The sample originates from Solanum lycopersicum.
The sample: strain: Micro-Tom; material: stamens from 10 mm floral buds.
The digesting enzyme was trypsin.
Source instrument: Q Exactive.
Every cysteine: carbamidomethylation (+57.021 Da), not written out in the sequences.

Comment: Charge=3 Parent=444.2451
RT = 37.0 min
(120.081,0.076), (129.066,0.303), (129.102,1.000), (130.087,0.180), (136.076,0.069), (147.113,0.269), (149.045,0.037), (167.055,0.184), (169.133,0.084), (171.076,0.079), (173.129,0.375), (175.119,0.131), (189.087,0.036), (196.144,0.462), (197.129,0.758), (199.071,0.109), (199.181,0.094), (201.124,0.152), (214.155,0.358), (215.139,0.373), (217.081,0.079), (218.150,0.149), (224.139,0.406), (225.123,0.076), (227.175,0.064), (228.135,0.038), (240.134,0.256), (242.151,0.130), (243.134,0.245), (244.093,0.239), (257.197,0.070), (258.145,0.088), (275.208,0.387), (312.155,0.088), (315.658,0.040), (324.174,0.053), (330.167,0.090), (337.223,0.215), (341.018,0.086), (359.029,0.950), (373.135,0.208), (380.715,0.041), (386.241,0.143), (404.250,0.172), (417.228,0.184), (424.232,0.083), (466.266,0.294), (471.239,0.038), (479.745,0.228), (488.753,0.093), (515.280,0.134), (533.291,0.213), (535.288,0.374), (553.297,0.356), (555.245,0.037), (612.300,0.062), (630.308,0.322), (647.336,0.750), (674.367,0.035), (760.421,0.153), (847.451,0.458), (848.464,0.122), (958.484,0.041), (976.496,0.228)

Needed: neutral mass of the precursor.
1329.713 Da, where the mass equals 3 times (m/z − 1.00728).

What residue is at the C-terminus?
That is lysine (K).

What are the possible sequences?
QIIESINEEKK (0.99)

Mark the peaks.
{"y1": 147.113, "y2": 275.208, "y3": 404.250, "y4": 533.291, "y5": 647.336, "y5^2": 324.174, "y6": 760.421, "y6^2": 380.715, "y7": 847.451, "y7^2": 424.232, "y8": 976.496, "y8^2": 488.753, "b2": 242.151, "y1-18": 129.102, "y1-17": 130.087, "y2-18": 257.197, "y3-18": 386.241, "y4-18": 515.280, "y4-18^2": 258.145, "y5-17": 630.308, "y5-17^2": 315.658, "y8-18": 958.484, "y8-18^2": 479.745, "b2-18": 224.139, "b2-17": 225.123, "b3-18": 337.223, "b4-18": 466.266, "b5-18": 553.297, "a2": 214.155, "internal SI-28": 173.129, "internal ES-28": 189.087, "internal ES-18": 199.071, "internal II-28": 199.181, "internal SI": 201.124, "internal IE-28": 215.139, "internal ES": 217.081, "internal II": 227.175, "internal IN": 228.135, "internal IE": 243.134, "internal NE": 244.093, "internal IES-18": 312.155, "internal IES": 330.167, "internal NEE": 373.135}

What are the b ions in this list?
b2.

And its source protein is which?
Nascent polypeptide-associated complex subunit beta (A0A3Q7H7R1), residues 71 to 81.